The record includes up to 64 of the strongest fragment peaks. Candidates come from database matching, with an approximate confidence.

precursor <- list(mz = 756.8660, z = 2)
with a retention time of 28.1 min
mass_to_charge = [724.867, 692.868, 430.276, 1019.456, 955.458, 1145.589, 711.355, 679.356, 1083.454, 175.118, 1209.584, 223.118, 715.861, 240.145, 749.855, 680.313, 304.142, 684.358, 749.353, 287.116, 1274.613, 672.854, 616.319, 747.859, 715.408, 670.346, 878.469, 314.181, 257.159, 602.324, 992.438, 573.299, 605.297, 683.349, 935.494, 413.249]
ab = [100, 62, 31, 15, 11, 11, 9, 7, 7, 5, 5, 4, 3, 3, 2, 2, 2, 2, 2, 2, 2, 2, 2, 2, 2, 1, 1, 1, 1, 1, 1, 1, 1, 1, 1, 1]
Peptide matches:
1. M(ox)RPSM(ox)YIGDVGVR (confidence 99%)
Chemical formula: C63H105N19O20S2
Error: -3.3 ppm
Cleavages seen: 7 of 12
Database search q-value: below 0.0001
Measured neutral mass: 1511.717 Da
Ion assignments:
175.12: y1
240.15: b2-CH4SO
257.16: y2-NH3
287.12: b2-NH3
304.14: b2
314.18: y3-NH3
413.25: y4-NH3
430.28: y4
573.30: y11-CH4SO(2+)
602.32: y6
605.30: y11(2+)
683.35: y12(2+)
715.41: y7
724.87: parent-CH4SO(2+)
747.86: parent-H2O(2+)
878.47: y8
1019.46: b9-CH4SO
1083.45: b9
1145.59: y11-CH4SO
1209.58: y11
1274.61: b12-CH4SO

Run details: This sample is of Flavobacterium johnsoniae UW101 origin. Experimental condition: strain: UW101; extract: SDS-PAGE gel bands, trypsin digest. The peptides come from proteins digested with trypsin. The experiment used Orbitrap Fusion Lumos as its mass spectrometer.